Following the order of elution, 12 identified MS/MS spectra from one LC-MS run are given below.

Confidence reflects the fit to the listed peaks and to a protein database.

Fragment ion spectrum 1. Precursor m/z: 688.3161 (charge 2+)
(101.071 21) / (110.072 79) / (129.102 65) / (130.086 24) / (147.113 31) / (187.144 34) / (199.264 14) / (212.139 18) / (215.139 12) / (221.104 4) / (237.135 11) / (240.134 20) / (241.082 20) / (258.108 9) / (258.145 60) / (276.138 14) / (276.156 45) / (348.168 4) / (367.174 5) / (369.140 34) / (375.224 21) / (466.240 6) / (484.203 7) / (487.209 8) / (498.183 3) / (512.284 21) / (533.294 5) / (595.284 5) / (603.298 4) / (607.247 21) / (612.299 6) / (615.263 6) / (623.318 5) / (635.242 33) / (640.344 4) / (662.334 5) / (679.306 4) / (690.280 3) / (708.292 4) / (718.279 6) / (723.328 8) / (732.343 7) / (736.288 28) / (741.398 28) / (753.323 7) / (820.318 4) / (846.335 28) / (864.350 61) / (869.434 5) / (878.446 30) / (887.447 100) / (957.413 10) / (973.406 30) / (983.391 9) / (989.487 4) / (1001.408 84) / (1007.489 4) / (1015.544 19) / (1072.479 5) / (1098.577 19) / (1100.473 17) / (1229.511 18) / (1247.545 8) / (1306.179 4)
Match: [Gln->pyro-Glu]-QEQEHTQHVEK
Assignment confidence: 99%
Bonds covered: 9 of 10
Order taken from the database: Q1-E2
Assignments: 1001.41 b8; 110.07 imm H; 129.10 y1-H2O; 864.35 b7; 258.15 y2-H2O; 276.16 y2; 369.14 b3; 635.24 b5; 147.11 y1; 878.45 y7; 973.41 a8; 846.34 b7-H2O; 736.29 b6; 130.09 y1-NH3; 512.28 y4; 101.07 imm Q; 375.22 y3; 607.25 a5; 241.08 b2; 1229.51 b10; 1100.47 b9; 237.14 internal HV; 258.11 internal EQ; 983.39 b8-H2O; 718.28 b6-H2O; 466.24 internal TQHV; 615.26 b10^2; 1072.48 a9; 367.17 internal HTQ; 623.32 y5-NH3; 640.34 y5; 989.49 y8-H2O; 1007.49 y8; 679.31 p-H2O^2; 708.29 a6; 498.18 b4
Likely also present: TLM[Oxidation]KPQEEKEK/2 at m/z 688.86, with 215.14 b2; 533.29 y4; 662.33 y5; 887.45 y7; 1015.54 y8

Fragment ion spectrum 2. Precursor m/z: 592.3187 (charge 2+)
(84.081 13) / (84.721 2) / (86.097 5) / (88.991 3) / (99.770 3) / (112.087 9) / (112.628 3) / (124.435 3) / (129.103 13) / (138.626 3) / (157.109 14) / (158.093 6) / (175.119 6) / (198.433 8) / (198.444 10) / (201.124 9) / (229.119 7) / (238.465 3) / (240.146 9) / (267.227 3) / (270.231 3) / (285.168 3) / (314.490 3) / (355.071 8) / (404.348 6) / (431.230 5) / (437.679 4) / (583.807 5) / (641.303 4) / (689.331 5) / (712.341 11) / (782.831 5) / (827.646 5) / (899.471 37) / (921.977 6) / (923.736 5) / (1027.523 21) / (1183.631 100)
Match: RQPINANASGR
Assignment confidence: 90%
Bonds covered: 4 of 10
Order taken from the database: P3-I4, N5-G10
Assignments: 1183.63 p; 899.47 y9; 1027.52 y10; 157.11 y1-H2O; 112.09 imm R-NH3; 175.12 y1; 158.09 y1-NH3; 86.10 imm L/I; 689.33 y7; 583.81 p-NH3^2; 285.17 b2

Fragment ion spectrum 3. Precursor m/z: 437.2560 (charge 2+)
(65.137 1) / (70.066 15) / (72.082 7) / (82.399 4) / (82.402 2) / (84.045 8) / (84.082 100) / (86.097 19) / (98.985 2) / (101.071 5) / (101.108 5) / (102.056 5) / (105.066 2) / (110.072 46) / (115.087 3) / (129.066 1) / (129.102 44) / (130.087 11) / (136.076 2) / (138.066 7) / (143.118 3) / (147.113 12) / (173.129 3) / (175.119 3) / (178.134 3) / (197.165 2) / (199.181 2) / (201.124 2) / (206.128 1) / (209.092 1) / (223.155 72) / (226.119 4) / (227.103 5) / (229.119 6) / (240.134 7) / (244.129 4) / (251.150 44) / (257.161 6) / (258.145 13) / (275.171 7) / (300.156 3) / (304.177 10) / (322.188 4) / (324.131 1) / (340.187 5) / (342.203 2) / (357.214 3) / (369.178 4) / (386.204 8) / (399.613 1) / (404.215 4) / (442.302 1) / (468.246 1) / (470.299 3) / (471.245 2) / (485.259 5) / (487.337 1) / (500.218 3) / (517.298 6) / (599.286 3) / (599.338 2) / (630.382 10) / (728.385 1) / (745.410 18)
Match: KDLLEQK
Assignment confidence: 99%
Bonds covered: 6 of 6
Order taken from the database: none
Assignments: 84.08 imm K-NH3; 129.10 y1-H2O; 86.10 imm L/I; 745.41 y6; 258.15 y2-NH3; 147.11 y1; 130.09 y1-NH3; 630.38 y5; 386.20 y3-H2O; 84.05 imm E-H2O; 275.17 y2; 257.16 y2-H2O; 517.30 y4; 102.06 imm E; 340.19 b3-NH3; 101.07 imm Q; 227.10 b2-NH3; 101.11 a1; 226.12 b2-H2O; 244.13 b2; 404.22 y3; 357.21 b3; 470.30 b4; 342.20 internal DLL; 599.34 b5; 471.25 internal DLLE; 442.30 a4; 728.39 y6-NH3

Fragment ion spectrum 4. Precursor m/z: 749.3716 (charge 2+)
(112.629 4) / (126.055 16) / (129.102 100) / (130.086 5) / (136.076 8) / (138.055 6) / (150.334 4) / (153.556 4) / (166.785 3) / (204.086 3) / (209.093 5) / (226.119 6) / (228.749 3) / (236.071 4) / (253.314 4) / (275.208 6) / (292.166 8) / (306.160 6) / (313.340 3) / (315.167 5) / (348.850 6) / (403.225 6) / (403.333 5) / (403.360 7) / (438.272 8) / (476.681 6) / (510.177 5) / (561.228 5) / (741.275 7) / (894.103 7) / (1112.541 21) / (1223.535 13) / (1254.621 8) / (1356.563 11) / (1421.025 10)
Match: KDAAENSLC[Carbamidomethyl]AYKK
Assignment confidence: 90%
Bonds covered: 5 of 12
Order taken from the database: K1-D2, E5-A10
Assignments: 129.10 y1-H2O; 1112.54 y9; 1223.54 b11; 1254.62 y11; 438.27 y3; 136.08 imm Y; 275.21 y2; 226.12 b2-H2O; 315.17 b3; 130.09 y1-NH3

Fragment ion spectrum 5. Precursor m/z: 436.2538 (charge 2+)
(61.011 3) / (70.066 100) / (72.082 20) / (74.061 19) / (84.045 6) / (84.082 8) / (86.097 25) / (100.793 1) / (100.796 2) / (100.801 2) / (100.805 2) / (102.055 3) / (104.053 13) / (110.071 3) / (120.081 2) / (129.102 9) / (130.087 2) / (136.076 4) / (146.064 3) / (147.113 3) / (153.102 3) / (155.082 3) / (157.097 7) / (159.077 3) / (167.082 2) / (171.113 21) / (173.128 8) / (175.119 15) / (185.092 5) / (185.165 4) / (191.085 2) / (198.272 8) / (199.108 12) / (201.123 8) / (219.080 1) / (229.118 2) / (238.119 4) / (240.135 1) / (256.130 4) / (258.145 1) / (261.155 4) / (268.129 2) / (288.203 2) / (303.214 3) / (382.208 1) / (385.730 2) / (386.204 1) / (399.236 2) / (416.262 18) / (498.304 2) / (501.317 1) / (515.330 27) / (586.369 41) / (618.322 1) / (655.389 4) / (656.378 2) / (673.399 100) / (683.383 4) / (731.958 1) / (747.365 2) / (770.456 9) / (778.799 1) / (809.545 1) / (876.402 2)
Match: TPSAVQLR
Assignment confidence: 99%
Bonds covered: 7 of 7
Order taken from the database: none
Assignments: 673.40 y6; 70.07 imm P; 586.37 y5; 515.33 y4; 86.10 imm L/I; 171.11 a2; 72.08 imm V; 74.06 a1; 416.26 y3; 175.12 y1; 199.11 b2; 770.46 y7; 157.10 internal PS-CO; 84.05 imm Q-NH3; 185.09 internal PS; 256.13 internal PSA; 655.39 y6-H2O; 238.12 internal PSA-H2O; 159.08 internal SA; 268.13 b3-H2O; 288.20 y2; 399.24 y3-NH3; 385.73 y7^2; 656.38 y6-NH3; 167.08 internal PS-H2O; 498.30 y4-NH3; 386.20 internal SAVQ; 258.15 a3

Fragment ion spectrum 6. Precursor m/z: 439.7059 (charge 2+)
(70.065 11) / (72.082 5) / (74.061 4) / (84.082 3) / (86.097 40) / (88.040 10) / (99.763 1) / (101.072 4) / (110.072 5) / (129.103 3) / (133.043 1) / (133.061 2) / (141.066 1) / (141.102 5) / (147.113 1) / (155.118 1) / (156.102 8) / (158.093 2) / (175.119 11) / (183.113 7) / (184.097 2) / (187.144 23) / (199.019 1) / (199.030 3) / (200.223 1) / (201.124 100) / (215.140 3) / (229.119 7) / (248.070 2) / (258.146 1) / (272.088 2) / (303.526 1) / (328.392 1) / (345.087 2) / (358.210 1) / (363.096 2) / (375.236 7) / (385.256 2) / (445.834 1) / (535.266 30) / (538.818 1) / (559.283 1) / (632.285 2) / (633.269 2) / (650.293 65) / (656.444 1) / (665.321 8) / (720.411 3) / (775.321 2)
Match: DIDC[Carbamidomethyl]SIR
Assignment confidence: 95%
Bonds covered: 4 of 6
Order taken from the database: D1-I2, S5-I6
Assignments: 201.12 a2; 650.29 y5; 86.10 imm L/I; 535.27 y4; 175.12 y1; 88.04 a1; 375.24 y3; 229.12 b2; 345.09 internal DC[Carbamidomethyl]S-H2O; 632.29 y5-H2O; 633.27 y5-NH3; 248.07 internal C[Carbamidomethyl]S; 158.09 y1-NH3; 363.10 internal DC[Carbamidomethyl]S; 358.21 y3-NH3; 133.04 imm C(cam)

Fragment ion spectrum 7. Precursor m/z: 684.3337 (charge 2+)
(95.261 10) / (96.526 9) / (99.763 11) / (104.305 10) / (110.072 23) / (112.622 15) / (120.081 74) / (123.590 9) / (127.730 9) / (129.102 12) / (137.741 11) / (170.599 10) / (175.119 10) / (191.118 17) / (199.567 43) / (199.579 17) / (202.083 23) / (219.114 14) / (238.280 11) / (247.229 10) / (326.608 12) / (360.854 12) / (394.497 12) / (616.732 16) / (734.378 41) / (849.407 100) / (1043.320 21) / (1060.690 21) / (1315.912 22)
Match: FASNVDTNTGVSR
Assignment confidence: 90%
Bonds covered: 4 of 12
Order taken from the database: F1-A2, S3-V5, T7-S12
Assignments: 849.41 y8; 120.08 imm F; 734.38 y7; 202.08 internal SN; 191.12 a2; 219.11 b2; 175.12 y1

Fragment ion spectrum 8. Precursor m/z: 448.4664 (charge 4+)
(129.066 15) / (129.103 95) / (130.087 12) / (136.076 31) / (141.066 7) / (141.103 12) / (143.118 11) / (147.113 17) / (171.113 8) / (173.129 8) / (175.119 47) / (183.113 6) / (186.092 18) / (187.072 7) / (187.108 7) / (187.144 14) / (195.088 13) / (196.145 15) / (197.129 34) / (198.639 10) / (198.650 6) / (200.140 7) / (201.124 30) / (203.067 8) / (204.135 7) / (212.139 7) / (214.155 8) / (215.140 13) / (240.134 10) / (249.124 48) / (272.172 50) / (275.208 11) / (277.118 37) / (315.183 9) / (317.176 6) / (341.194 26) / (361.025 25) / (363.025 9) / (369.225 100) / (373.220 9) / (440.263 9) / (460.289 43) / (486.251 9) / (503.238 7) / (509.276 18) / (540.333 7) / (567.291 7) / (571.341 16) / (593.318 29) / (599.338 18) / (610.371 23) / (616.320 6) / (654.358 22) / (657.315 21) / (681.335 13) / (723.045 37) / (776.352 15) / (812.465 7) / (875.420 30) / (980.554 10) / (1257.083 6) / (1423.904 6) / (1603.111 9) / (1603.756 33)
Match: FEISDVDAEKM[Oxidation]HTPR
Assignment confidence: 90%
Bonds covered: 5 of 14
Order taken from the database: F1-E2, I3-K10, M11-H12
Assignments: 272.17 y2; 249.12 a2; 175.12 y1; 277.12 b2; 593.32 y5-CH4SO; 657.32 y5; 373.22 y3
Likely also present: TPNGEWKPATTGLVHGK/4 at m/z 448.99, with 147.11 y1; 204.14 y2; 341.19 y3; 440.26 y4; 610.37 y6; 812.47 y8; 980.55 y10

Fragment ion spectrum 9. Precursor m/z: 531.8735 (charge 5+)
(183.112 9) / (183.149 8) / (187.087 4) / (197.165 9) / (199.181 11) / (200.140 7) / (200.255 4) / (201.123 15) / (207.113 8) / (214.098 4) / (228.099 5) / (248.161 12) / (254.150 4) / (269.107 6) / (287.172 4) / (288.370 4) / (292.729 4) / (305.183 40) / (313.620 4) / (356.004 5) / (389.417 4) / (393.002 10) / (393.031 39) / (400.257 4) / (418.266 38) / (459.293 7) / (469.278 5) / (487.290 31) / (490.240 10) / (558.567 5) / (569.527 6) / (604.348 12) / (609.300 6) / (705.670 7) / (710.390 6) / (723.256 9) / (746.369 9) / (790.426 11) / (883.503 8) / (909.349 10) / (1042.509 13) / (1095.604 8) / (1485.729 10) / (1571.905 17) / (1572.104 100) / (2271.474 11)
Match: KLSSALSAAKSVSDHMHDWWLGTK
Assignment confidence: 90%
Bonds covered: 7 of 23
Order taken from the database: K1-A5, L6-M16, H17-D18, T23-K24
Assignments: 305.18 y3; 418.27 y4; 487.29 b5; 201.12 y4-NH3^2; 1042.51 y8; 604.35 y5; 248.16 y2; 790.43 y6; 459.29 a5; 469.28 b5-H2O; 287.17 y3-H2O; 400.26 y4-H2O

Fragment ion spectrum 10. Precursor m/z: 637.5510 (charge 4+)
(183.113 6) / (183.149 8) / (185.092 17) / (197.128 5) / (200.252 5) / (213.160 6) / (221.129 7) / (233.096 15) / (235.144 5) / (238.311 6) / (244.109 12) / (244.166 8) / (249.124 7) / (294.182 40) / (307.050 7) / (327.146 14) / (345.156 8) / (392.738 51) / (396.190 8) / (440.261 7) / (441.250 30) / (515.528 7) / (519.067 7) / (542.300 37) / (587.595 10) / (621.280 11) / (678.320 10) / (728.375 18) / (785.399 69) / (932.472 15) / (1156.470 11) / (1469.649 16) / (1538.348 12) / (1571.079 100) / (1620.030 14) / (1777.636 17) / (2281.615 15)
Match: EMINGEYRHEIDQFGWTFFK
Assignment confidence: 90%
Bonds covered: 6 of 19
Order taken from the database: E1-Q13, F19-K20
Assignments: 785.40 y6; 294.18 y2; 542.30 y4; 441.25 y3; 728.38 y5; 1469.65 b12-H2O; 233.10 a2; 932.47 y7; 327.15 internal GWT-H2O; 244.11 internal GW; 345.16 internal GWT; 396.19 internal TFF; 221.13 y3^2; 249.12 internal TF

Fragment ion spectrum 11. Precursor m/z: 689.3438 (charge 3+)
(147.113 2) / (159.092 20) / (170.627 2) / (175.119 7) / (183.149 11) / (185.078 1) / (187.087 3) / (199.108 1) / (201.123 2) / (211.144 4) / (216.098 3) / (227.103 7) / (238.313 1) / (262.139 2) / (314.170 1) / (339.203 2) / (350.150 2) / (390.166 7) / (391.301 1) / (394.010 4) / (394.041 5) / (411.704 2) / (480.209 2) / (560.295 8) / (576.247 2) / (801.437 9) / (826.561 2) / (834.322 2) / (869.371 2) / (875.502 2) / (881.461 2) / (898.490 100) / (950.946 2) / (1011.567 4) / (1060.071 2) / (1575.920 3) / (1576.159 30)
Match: TNYTPEYWIPIQWAQR
Assignment confidence: 99%
Bonds covered: 8 of 15
Order taken from the database: T1-N2, Y3-T4, P5-Y7, I11-Q12, W13-Q15
Assignments: 898.49 y7; 159.09 imm W; 183.15 internal IP-CO; 801.44 y6; 560.30 y4; 390.17 internal PEY; 227.10 internal PE; 175.12 y1; 211.14 internal IP; 1011.57 y8; 216.10 b2; 350.15 internal YW; 869.37 b7; 881.46 y7-NH3; 339.20 internal PIQ; 576.25 internal PEYW; 480.21 b4; 199.11 internal TP

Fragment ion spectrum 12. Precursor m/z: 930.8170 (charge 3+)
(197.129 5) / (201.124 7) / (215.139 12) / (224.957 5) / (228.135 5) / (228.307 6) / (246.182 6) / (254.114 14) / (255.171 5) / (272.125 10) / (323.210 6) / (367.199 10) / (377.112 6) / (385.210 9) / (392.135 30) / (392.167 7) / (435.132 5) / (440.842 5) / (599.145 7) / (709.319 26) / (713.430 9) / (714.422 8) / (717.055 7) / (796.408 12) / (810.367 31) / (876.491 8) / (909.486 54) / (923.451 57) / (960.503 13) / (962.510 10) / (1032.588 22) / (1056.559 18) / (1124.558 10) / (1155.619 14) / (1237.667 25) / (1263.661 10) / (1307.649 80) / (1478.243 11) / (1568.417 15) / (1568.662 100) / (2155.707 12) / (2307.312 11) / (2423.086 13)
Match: TLNPPKYFYIFVPSSIITSC[Carbamidomethyl]TDVK
Assignment confidence: 90%
Bonds covered: 7 of 23
Order taken from the database: T1-L2, N3-I10, F11-V12, P13-I16, S19-D22, V23-K24
Assignments: 1307.65 y12; 923.45 y8; 810.37 y7; 709.32 y6; 1237.67 b10; 254.11 internal PSS-H2O; 215.14 b2; 796.41 internal PPKYFY; 272.13 internal PSS; 385.21 internal PSSI; 323.21 internal PPK; 377.11 internal C[Carbamidomethyl]TD; 246.18 y2; 197.13 b2-H2O

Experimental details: The sample derives from Schistosoma mansoni. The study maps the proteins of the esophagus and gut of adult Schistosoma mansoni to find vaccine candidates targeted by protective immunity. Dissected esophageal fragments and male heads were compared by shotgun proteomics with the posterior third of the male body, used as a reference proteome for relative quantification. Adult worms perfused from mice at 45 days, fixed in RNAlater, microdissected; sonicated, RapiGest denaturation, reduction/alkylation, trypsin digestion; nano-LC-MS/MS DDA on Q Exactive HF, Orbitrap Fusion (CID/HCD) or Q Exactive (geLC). The sample: material: esophageal fragment; time: adult, 45 days after mouse infection. The proteins had been digested by trypsin.